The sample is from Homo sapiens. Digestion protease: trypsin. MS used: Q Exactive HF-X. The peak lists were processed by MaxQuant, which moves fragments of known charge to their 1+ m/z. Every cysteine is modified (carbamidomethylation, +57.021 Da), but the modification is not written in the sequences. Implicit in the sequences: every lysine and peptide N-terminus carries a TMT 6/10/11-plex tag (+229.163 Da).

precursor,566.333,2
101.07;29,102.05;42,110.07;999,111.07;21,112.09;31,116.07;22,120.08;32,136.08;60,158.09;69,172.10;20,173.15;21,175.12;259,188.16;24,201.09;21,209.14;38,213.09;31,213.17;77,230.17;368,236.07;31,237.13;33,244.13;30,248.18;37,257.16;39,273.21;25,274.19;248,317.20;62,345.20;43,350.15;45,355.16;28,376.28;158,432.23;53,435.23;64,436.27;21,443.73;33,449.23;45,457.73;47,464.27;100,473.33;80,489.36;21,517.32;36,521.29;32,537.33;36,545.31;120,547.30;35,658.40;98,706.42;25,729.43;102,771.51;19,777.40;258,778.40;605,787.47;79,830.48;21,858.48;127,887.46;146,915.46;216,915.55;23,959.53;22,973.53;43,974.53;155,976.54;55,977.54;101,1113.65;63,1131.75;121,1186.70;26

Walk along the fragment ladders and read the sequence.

The precursor at m/z 566.333, charge 2+, has a neutral mass of 1130.651 Da.

The b series goes from the N-terminus, and its starting value is a proton (1.007):
b1 345.20: +344.19 = D with the terminal +229.16
b2 432.23: +87.03 = S
b3 545.31: +113.08 = L/I
b4 658.40: +113.09 = L/I
b5 729.43: +71.03 = A
Mass difference, last b ion to MH+ minus H2O: 384.22 = an unread stretch

Combined: DSLLA[gap 384.22]. These steps give only the mass of each gap. L is written for L/I.

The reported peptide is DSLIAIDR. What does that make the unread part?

384.22: IDR, 384.212 by calculation
Whole peptide: calculated 1130.650 Da, measured 1130.651.

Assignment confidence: very high, 98%
Peak labels: y1 at 175.12; y7 at 787.47; b1 at 345.20; b2 at 432.23; b3 at 545.31; b4 at 658.40; b5 at 729.43; y1-NH3 at 158.09; a1 at 317.20; a3 at 517.32; imm R-NH3 at 112.09; tag ion at 230.17